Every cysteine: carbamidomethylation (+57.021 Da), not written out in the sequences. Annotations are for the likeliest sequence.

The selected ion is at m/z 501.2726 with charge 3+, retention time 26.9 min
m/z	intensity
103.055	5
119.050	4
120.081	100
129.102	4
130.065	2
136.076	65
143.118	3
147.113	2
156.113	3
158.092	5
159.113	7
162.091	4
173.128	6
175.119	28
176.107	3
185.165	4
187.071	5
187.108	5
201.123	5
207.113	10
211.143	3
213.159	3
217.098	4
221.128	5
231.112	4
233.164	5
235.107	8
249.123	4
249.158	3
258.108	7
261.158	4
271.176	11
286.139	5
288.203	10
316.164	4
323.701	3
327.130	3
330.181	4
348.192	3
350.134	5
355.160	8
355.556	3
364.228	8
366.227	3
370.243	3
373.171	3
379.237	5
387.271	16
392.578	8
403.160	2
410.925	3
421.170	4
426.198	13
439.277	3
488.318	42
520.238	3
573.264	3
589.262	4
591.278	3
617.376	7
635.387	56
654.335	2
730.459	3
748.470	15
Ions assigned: 175.119 (y1 +R); 288.203 (y2 +L); 387.271 (y3 +V); 488.318 (y4 +T); 635.387 (y5 +F); 748.470 (y6 +L); 235.107 (b2 +FS); 520.238 (b5 +VAD); 591.278 (b6 +A); 158.092 (y1-NH3); 271.176 (y2-NH3); 370.243 (y3-NH3); 617.376 (y5-H2O); 730.459 (y6-H2O); 366.227 (y6-NH3²⁺); 217.098 (b2-H2O); 316.164 (b3-H2O); 573.264 (b6-H2O); 207.113 (a2); 159.113 (int. SV-CO); 173.128 (int. TV-CO); 185.165 (int. VL-CO); 187.071 (int. AD); 187.108 (int. SV); 201.123 (int. TV); 213.159 (int. VL); 221.128 (int. FT-CO); 231.112 (int. FT-H2O); 233.164 (int. LF-CO); 249.123 (int. FT); 258.108 (int. ADA); 261.158 (int. LF); 286.139 (int. VAD); 348.192 (int. AYL); 350.134 (int. DAY); 373.171 (int. SVAD); 421.170 (int. ADAY); 120.081 (imm. F); 136.076 (imm. Y)
Best match: FSVADAYLFTVLR (0.99)
Mods: none | Chemical formula: C72H108N16O19 | Calculated mass: 1500.7977 Da | Cleavages seen: 9 of 12 | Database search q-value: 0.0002 | Order taken from the database: F1-S2, V3-D5

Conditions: Digestion enzyme: trypsin. Measured on Q Exactive HF (HCD).